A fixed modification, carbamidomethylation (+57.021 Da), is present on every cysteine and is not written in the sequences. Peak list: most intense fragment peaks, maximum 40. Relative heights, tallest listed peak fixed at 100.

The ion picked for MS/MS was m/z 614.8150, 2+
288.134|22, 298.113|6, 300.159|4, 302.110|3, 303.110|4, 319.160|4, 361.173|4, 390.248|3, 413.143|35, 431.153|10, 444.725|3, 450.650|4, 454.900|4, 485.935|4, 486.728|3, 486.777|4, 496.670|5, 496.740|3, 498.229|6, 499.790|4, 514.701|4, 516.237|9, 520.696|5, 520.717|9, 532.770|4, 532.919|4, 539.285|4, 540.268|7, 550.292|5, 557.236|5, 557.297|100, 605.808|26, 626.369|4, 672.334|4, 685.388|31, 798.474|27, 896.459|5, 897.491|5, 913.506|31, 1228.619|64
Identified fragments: 361.17 [y3 +ADR], 557.30 [y5 +PV], 685.39 [y6 +K], 798.47 [y7 +L], 913.51 [y8 +D], 550.29 [y9²⁺ +W], 431.15 [b3 +EWD], 672.33 [b5 +LK], 539.29 [y5-H2O], 540.27 [y5-NH3], 896.46 [y8-NH3], 298.11 [b2-H2O], 413.14 [b3-H2O], 288.13 [a2], 605.81 [precursor-H2O²⁺], 1228.62 [precursor], 302.11 [int(WD)]
Proposed peptides:
  EWDLKPVADR (99%)
PTMs: none
Calculated monoisotopic mass: 1227.6248 Da
Intensity explained: 79%
Bond coverage: 6 of 9
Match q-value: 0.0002
Neutral mass: 1227.615 Da

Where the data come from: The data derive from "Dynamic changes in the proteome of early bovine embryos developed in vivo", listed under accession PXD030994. This one is from Bos taurus. The sample: strain: Holstein (donor dams); material: pooled embryos; setting: developed in vivo; time: blastocyst. Digestion: trypsin. Analysis was carried out on timsTOF Pro.